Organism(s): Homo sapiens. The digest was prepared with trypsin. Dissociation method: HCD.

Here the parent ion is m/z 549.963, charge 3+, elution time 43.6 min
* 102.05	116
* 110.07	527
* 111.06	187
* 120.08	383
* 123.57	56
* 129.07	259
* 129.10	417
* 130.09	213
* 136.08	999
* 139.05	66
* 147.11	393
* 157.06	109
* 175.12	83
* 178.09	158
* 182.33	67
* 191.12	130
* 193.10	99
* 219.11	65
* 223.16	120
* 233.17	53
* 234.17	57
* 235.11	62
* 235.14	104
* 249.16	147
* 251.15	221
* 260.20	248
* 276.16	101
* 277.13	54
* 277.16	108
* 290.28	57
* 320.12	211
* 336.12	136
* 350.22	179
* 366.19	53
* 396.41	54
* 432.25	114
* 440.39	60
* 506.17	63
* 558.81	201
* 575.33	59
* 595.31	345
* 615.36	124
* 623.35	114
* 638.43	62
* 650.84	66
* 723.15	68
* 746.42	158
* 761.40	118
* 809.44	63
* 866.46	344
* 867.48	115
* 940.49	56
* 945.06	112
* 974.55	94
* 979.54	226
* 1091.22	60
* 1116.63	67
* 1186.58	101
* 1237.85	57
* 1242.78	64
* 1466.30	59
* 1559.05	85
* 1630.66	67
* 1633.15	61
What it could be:
  [+42.0106]-GGYVLHIGTIYGDLK	99%
PTMs: acetylation on the N-terminus
Formula: C77H118N18O22
Bonds covered: 12 of 14
From protein: Alanine--tRNA ligase, cytoplasmic (AARS1, P49588)
Order not shown by the fragments: G1-G2, G12-D13
Peak labels:
* 102.05	116 n/a
* 110.07	527 immonium H
* 111.06	187 n/a
* 120.08	383 n/a
* 123.57	56 n/a
* 129.07	259 a2
* 129.10	417 y1-H2O
* 130.09	213 y1-NH3
* 136.08	999 immonium Y
* 139.05	66 b2-H2O
* 147.11	393 y1
* 157.06	109 b2
* 175.12	83 n/a
* 178.09	158 n/a
* 182.33	67 n/a
* 191.12	130 n/a
* 193.10	99 n/a
* 219.11	65 n/a
* 223.16	120 LH-CO internal
* 233.17	53 n/a
* 234.17	57 n/a
* 235.11	62 n/a
* 235.14	104 n/a
* 249.16	147 IY-CO internal
* 251.15	221 LH internal
* 260.20	248 y2
* 276.16	101 n/a
* 277.13	54 n/a
* 277.16	108 IY internal
* 290.28	57 n/a
* 320.12	211 b3
* 336.12	136 YGD internal
* 350.22	179 VLH internal
* 366.19	53 n/a
* 396.41	54 n/a
* 432.25	114 y4
* 440.39	60 n/a
* 506.17	63 n/a
* 558.81	201 y10(2+)
* 575.33	59 n/a
* 595.31	345 y5
* 615.36	124 y11(2+)
* 623.35	114 n/a
* 638.43	62 n/a
* 650.84	66 n/a
* 723.15	68 n/a
* 746.42	158 y13(2+)
* 761.40	118 n/a
* 809.44	63 y7
* 866.46	344 y8
* 867.48	115 n/a
* 940.49	56 b9
* 945.06	112 n/a
* 974.55	94 n/a
* 979.54	226 y9
* 1091.22	60 n/a
* 1116.63	67 n/a
* 1186.58	101 n/a
* 1237.85	57 n/a
* 1242.78	64 n/a
* 1466.30	59 n/a
* 1559.05	85 n/a
* 1630.66	67 n/a
* 1633.15	61 n/a